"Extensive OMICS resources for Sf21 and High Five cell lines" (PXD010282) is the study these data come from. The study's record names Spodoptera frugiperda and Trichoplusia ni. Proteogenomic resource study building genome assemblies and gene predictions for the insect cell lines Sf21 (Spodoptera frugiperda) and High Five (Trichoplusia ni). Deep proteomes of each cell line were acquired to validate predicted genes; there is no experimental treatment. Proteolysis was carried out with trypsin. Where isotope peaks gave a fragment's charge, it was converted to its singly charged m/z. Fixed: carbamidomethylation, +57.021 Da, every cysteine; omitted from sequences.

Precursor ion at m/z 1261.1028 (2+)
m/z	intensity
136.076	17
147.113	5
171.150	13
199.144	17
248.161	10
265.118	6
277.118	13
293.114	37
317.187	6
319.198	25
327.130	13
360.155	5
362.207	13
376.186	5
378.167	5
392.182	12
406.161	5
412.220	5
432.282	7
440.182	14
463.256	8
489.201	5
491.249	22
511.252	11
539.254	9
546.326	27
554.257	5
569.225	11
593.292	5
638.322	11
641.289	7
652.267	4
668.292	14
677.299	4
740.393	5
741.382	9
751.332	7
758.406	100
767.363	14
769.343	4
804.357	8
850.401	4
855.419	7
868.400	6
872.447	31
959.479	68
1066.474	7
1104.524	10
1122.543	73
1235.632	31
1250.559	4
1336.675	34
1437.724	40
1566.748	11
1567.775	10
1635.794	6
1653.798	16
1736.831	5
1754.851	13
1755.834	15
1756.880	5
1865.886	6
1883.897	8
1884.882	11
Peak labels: 147.113 y1; 248.161 y2; 319.198 y3; 432.282 y4; 546.326 y5; 758.406 y7; 872.447 y8; 959.479 y9; 1122.543 y10; 1235.632 y11; 1336.675 y12; 1437.724 y13; 1653.798 y15; 1754.851 y16; 1883.897 y17; 199.144 b2; 362.207 b3; 491.249 b4; 638.322 b5; 767.363 b6; 740.393 y7-H2O; 741.382 y7-NH3; 855.419 y8-NH3; 1104.524 y10-H2O; 1635.794 y15-H2O; 1736.831 y16-H2O; 1865.886 y17-H2O; 850.401 b7-H2O; 1066.474 b9-H2O; 171.150 a2; 463.256 a4; 265.118 internal YE-CO; 277.118 internal EF; 293.114 internal YE; 327.130 internal NPD; 360.155 internal FET-H2O; 378.167 internal FET; 392.182 internal VYE; 406.161 internal EFE; 440.182 internal YEF; 511.252 internal PDNIA; 539.254 internal VYEF; 569.225 internal YEFE; 136.076 Y immonium
Possible sequences: {"VVYEFETSETTLYSNPDNIATK": "very strong, 99%"}
Modifications: none; Theoretical neutral mass: 2520.1908 Da; Error: +0.1 ppm; Intensity explained: 85%; Bond coverage: 18 of 21; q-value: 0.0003; Precursor neutral mass: 2520.191 Da; Order not shown by the fragments: S8-E9, P16-D17